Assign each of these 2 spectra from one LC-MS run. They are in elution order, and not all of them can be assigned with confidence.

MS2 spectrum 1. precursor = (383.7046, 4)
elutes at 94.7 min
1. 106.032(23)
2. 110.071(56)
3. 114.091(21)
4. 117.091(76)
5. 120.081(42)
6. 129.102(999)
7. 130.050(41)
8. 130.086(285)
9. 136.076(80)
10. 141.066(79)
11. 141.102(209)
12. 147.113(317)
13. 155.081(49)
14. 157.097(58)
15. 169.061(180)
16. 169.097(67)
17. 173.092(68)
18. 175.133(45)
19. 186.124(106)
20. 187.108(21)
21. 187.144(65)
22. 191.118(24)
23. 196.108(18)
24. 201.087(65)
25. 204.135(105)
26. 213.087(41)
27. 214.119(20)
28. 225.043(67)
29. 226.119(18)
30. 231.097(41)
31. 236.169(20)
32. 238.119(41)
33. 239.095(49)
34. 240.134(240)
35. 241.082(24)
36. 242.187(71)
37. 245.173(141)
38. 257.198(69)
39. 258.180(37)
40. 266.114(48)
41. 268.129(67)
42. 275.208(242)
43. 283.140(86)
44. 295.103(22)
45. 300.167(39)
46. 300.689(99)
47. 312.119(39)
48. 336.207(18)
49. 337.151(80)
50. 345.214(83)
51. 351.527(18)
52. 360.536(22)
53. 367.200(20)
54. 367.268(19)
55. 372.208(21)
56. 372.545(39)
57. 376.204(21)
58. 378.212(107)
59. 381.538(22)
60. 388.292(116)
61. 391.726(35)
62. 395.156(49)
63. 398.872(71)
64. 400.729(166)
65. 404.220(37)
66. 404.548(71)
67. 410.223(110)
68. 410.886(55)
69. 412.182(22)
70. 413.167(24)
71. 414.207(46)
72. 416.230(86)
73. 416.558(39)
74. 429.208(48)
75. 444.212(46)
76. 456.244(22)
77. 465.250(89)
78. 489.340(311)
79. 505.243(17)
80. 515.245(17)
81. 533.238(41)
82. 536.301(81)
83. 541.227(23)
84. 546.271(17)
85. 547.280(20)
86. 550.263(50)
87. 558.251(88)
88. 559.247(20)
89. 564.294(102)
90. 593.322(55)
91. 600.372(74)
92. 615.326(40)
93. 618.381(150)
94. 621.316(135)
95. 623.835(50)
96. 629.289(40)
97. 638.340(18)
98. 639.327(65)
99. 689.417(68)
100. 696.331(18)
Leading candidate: EGVNK(+57.02)EEAETIKK (0.40); alternatively EGVNKE(+57.02)EAETIKK (0.25); alternatively EGVNKEE(+57.02)AETIKK (0.05); alternatively anything else (0.30)
Same sequence; the site is what is uncertain.
Peaks accounted for (top candidate): 129.102 (y1-H2O) | 147.113 (y1) | 489.340 (y4) | 130.086 (y1-NH3) | 275.208 (y2) | 169.061 (b2-H2O) | 400.729 (y7-H2O^2+) | 618.381 (y5) | 245.173 (y4^2+) | 388.292 (y3) | 378.212 (y9^3+) | 300.689 (y5-H2O^2+) | 465.250 (y8-H2O^2+) | 558.251 (int NK(+57.02)EE) | 416.230 (y10^3+) | 345.214 (y6^2+) | 600.372 (y5-H2O) | 257.198 (y2-H2O) | 689.417 (y6) | 268.129 (b3-H2O) | 623.835 (y10^2+) | 429.208 (int NK(+57.02)E) | 444.212 (int K(+57.02)EE) | 615.326 (y10-NH3^2+) | 258.180 (y2-NH3) | 236.169 (y4-H2O^2+) | 696.331 (b6-H2O) | 336.207 (y6-H2O^2+) | 515.245 (int K(+57.02)EEA)

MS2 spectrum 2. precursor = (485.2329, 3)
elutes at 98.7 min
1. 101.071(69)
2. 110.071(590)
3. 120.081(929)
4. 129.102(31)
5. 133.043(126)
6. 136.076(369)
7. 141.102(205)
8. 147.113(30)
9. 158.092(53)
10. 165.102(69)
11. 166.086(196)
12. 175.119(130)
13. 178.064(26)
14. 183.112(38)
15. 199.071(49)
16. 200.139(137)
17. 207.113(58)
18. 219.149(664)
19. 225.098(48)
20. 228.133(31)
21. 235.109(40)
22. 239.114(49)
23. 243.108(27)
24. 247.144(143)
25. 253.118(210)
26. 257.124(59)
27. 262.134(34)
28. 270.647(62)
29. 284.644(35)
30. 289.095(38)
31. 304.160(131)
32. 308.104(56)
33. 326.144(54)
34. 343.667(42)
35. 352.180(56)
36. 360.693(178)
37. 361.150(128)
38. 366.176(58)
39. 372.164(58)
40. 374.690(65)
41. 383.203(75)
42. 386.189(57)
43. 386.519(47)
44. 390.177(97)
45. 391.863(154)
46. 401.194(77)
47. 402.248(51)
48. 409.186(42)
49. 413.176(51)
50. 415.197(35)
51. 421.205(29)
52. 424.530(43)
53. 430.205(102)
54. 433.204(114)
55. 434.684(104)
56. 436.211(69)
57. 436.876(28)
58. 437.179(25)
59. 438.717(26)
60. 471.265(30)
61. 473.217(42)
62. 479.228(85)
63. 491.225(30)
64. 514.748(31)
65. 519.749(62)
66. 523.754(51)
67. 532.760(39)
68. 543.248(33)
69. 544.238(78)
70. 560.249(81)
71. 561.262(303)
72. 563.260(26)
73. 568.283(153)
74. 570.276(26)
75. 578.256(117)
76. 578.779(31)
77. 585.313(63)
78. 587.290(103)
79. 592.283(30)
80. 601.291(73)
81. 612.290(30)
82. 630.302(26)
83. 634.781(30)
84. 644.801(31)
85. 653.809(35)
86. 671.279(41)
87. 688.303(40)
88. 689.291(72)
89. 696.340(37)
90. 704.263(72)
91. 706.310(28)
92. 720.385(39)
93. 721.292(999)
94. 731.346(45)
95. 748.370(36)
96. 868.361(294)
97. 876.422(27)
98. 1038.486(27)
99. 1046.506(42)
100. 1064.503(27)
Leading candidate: K(+57.02)RENYQSTHSF (0.30); alternatively (+57.02)-KRENYQSTHSF (0.25); alternatively KRE(+57.02)NYQSTHSF (0.25); alternatively anything else (0.20)
Same sequence; the site is what is uncertain.
Peaks accounted for (top candidate): 120.081 (immonium F) | 110.071 (immonium H) | 136.076 (immonium Y) | 253.118 (y2) | 166.086 (y1) | 568.283 (b4-NH3) | 578.256 (y5) | 430.205 (b6-NH3^2+) | 390.177 (y3) | 479.228 (parent-H2O^3+) | 560.249 (y5-H2O) | 601.291 (b9^2+) | 689.291 (y6-NH3) | 101.071 (immonium Q) | 374.690 (b5^2+) | 585.313 (b4) | 366.176 (b5-NH3^2+) | 372.164 (y3-H2O) | 326.144 (int STH) | 413.176 (int STHS) | 523.754 (b8-H2O^2+) | 731.346 (b5-NH3) | 1046.506 (b8-H2O) | 473.217 (y4-H2O) | 235.109 (y2-H2O) | 688.303 (y6-H2O) | 532.760 (b8^2+) | 748.370 (b5) | 284.644 (b4-NH3^2+) | 644.801 (b10^2+) | 471.265 (b3) | 634.781 (y10^2+) | 592.283 (b9-H2O^2+) | 491.225 (y4) | 706.310 (y6) | 876.422 (b6) | 1064.503 (b8) | 563.260 (int RENY) | 438.717 (b6^2+)

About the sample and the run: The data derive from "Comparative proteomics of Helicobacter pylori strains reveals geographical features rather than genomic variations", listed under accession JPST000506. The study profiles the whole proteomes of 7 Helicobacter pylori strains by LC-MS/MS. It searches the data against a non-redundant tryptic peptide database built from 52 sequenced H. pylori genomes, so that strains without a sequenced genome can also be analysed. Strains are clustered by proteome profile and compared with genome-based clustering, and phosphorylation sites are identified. Sample conditions: organism: Helicobacter pylori. Digestion protease: trypsin.